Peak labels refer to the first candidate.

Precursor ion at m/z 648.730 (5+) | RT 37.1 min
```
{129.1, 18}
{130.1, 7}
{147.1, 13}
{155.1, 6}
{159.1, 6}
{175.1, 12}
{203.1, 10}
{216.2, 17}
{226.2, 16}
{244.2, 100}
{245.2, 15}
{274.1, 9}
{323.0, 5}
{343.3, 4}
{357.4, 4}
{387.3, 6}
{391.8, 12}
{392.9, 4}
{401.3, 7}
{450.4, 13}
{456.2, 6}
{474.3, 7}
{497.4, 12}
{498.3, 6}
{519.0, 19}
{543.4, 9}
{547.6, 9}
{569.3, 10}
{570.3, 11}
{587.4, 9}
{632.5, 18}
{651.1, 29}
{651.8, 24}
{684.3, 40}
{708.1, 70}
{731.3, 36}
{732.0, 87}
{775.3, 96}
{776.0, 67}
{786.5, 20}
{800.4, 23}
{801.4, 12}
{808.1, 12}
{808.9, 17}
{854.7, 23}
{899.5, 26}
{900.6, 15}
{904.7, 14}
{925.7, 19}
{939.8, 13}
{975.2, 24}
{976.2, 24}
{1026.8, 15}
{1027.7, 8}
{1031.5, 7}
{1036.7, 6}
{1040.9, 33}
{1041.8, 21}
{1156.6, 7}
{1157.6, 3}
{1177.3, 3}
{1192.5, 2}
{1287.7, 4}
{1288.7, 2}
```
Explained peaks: 147.1 -> y1, 244.2 -> y2, 497.4 -> y5, 786.5 -> y8, 899.5 -> y9, 450.4 -> y9^2+, 1036.7 -> y10, 519.0 -> y10^2+, 976.2 -> y19^2+, 651.1 -> y19^3+, 684.3 -> y20^3+, 708.1 -> y21^3+, 775.3 -> y23^3+, 808.1 -> y24^3+, 216.2 -> b2, 387.3 -> b4, 474.3 -> b5, 731.3 -> b8, 129.1 -> y1-18, 226.2 -> y2-18, 1156.6 -> y11-17, 456.2 -> b5-18, 569.3 -> b6-18, 570.3 -> b6-17, 800.4 -> b9-18, 1031.5 -> b11-17, 587.4 -> y11^2+ or b6, 900.6 -> y9 iso1, 1157.6 -> y11-17 iso1
Matches:
- SQNGSLGSSVMAAVGPPRSEGPHHITSTPGVPK | confident
Explained intensity: 56%
Organism: Mus musculus
Measured neutral mass: 3238.614 Da
Residues whose order the peaks leave open: S1-Q2, N3-G4, L6-S8, M11-A12, G15-H23, T26-T28, P29-V31

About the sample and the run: The origin of the sample is Mus musculus. Experimental condition: strain: TX1072 female embryonic stem cell line or derived clone; material: embryonic stem cell nuclear extract; extract: anti-FLAG immunoprecipitation, on-bead digest. Digested with trypsin. How were the spectra acquired? On Orbitrap Fusion, using HCD. Expect fragment mass errors of up to 0.5 m/z.